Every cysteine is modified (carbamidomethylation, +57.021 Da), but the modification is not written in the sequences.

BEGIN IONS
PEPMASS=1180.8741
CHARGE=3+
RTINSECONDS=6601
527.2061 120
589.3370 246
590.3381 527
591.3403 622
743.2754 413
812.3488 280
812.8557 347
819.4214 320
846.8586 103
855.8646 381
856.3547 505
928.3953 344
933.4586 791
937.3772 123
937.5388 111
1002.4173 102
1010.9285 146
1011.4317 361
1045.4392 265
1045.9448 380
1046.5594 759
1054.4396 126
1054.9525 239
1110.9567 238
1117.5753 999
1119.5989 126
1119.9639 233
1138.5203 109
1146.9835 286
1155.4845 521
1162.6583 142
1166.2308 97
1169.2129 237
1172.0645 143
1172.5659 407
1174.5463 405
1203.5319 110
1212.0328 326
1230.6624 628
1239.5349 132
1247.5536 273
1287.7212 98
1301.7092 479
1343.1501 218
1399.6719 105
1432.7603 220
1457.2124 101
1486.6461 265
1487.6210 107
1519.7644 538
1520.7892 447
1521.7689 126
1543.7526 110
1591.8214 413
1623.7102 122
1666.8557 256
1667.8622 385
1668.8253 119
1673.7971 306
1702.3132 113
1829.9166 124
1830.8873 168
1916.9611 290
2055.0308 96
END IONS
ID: HGTCATDLAQTSNEHSYFSMALALNSNCGLLR picked at isotope +1
Confidence: 90%
Other possibilities: nothing close
Modified residues: only the fixed ones
Chemical formula: C147H231N45O51S3
Calculated monoisotopic mass: 3538.6028 Da
Matched intensity: 70%
Bonds covered: 15 of 31
Residues the ladder does not order: H1-A5, T6-D7, A9-E14, S26-R32
Annotated peaks: 819.4214 [y7+], 933.4586 [y8+], 1046.5594 [y9+], 1117.5753 [y10+], 1230.6624 [y11+], 1301.7092 [y12+], 1432.7603 [y13+], 1519.7644 [y14+], 1666.8557 [y15+], 1829.9166 [y16+], 1916.9611 [y17+], 527.2061 [b5+], 743.2754 [b7+], 856.3547 [b8+], 1486.6461 [b14+], 1623.7102 [b15+], 812.3488 [b15++], 855.8646 [b16++], 937.3772 [b17++], 1010.9285 [b18++], 1054.4396 [b19++], 1119.9639 [b20++], 1155.4845 [b21++], 1212.0328 [b22++], 1247.5536 [b23++], 1138.5203 [b11-H2O+], 846.8586 [b16-H2O++], 928.3953 [b17-H2O++], 1002.4173 [b18-NH3++], 1045.4392 [b19-H2O++], 1045.9448 [b19-NH3++], 1110.9567 [b20-H2O++], 1146.9835 [b21-NH3++], 1203.5319 [b22-NH3++], 1174.5463 [precursor-H2O+++], 812.8557 [b15++ isotope], 1011.4317 [b18++ isotope], 1667.8622 [y15+ isotope]

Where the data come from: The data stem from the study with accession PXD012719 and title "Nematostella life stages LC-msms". The sample was prepared from Nematostella vectensis. The proteins underwent trypsin digestion. Run on Q Exactive, fragmented with HCD.